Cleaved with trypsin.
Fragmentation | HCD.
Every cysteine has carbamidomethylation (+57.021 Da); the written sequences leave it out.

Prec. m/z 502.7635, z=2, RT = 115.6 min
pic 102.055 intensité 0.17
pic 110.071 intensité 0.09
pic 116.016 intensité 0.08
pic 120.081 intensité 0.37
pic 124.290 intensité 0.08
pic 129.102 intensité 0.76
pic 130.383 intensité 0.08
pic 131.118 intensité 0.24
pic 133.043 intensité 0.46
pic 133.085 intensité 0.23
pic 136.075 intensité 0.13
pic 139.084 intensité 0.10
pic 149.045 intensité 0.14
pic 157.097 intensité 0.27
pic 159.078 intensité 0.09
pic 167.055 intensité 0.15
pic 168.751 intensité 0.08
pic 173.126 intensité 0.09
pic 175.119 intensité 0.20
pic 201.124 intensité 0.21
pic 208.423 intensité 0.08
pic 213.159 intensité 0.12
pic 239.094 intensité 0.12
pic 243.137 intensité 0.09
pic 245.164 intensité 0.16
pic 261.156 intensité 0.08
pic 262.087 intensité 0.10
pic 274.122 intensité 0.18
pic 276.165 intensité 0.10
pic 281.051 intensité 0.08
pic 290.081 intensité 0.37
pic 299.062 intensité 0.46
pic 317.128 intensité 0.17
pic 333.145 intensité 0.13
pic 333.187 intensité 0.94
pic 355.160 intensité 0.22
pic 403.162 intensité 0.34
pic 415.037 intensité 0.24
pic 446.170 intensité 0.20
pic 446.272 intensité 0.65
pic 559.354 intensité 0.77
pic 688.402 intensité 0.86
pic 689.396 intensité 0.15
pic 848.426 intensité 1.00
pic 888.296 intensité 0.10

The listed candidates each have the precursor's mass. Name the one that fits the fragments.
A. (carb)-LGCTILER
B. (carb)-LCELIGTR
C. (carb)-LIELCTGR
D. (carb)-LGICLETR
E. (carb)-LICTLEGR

B
In terms of matched b and y ions, the counts are 3 for A, 10 for B, 4 for C, 4 for D and 3 for E.

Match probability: 90%
What each peak is: {"y7": 848.426, "y3": 333.187, "y6": 688.402, "y5": 559.354, "a1": 129.102, "y4": 446.272, "Imm-C(cam)": 133.043, "internal CE": 290.081, "internal CEL": 403.162, "b1": 157.097, "b3": 446.170, "y1": 175.119, "b2": 317.128, "Imm-E": 102.055, "internal CE-CO": 262.087, "y2": 276.165, "internal GT": 159.078}